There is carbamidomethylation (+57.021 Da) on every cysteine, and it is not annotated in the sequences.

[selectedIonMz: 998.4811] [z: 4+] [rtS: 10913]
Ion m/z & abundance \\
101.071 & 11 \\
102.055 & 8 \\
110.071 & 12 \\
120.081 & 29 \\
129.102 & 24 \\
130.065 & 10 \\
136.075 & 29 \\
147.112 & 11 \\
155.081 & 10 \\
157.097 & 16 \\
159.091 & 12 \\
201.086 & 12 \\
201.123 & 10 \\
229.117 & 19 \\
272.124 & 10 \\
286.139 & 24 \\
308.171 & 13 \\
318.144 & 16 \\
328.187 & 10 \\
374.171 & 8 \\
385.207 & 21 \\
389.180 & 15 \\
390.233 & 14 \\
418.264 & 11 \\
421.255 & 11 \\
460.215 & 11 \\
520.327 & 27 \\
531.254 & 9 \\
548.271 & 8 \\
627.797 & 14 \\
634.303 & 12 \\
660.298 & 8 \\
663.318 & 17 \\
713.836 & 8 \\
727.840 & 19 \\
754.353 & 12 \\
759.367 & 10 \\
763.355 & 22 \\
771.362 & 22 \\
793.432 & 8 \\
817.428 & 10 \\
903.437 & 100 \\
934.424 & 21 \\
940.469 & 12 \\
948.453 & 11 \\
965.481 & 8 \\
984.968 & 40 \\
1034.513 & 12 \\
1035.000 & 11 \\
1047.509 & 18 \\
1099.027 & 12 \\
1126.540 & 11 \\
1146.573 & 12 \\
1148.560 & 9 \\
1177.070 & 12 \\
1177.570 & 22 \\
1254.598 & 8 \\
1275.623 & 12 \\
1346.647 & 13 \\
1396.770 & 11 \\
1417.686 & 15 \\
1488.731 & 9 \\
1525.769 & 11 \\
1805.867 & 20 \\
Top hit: LGHLVSWM[Oxidation]GEQAEALGVEVYPGYAAAEVLYHEDGSVK (confidence 99%)
Mods: oxidation on M8
Formula: C180H268N44O57S
Monoisotopic mass: 3989.9146 Da
Mass error: -4.8 ppm
Share of listed intensity explained: 83%
Cleavages seen: 26 of 36
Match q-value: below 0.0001
Source protein: Electron transfer flavoprotein-ubiquinone oxidoreductase, mitochondrial (Etfdh, Q921G7)
Species: Mus musculus
Measured neutral mass: 3989.895 Da
Ions assigned: 147.112 = y1 | 390.233 = y4 | 634.303 = y6 | 771.362 = y7 | 934.424 = y8 | 1047.509 = y9 | 1146.573 = y10 | 1275.623 = y11 | 1346.647 = y12 | 1417.686 = y13 | 1488.731 = y14 | 1805.867 = y17 | 903.437 = y17++ | 984.968 = y18++ | 1099.027 = y20++ | 1148.560 = y21++ | 1177.070 = y22++ | 308.171 = b3 | 421.255 = b4 | 520.327 = b5 | 793.432 = b7 | 940.469 = b8 | 1126.540 = b10 | 1254.598 = b11 | 627.797 = b11++ | 663.318 = b12++ | 727.840 = b13++ | 763.355 = b14++ | 129.102 = y1-H2O | 754.353 = b14-H2O++ | 155.081 = int(PG) | 157.097 = int(GV) | 201.086 = int(AE) | 201.123 = int(VE-CO) | 229.117 = int(VE) | 272.124 = int(AEA) | 286.139 = int(GVE) | 318.144 = int(YPG) | 328.187 = int(VEV) | 385.207 = int(AEAL) | 389.180 = int(PGYA) | 460.215 = int(PGYAA) | 531.254 = int(PGYAAA) | 101.071 = imm Q | 102.055 = imm E | 110.071 = imm H | 136.075 = imm Y | 159.091 = imm W | 1177.570 = y22++ isotope

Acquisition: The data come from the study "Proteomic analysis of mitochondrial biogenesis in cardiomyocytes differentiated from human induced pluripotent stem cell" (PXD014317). The study's record names Homo sapiens and Mus musculus. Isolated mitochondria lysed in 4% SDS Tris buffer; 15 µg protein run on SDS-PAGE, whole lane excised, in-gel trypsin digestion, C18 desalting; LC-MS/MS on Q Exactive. Conditions of this sample: material: heart; time: adult (90 days); extract: mitochondria-enriched protein extract. The protease used was trypsin. Measured on Q Exactive.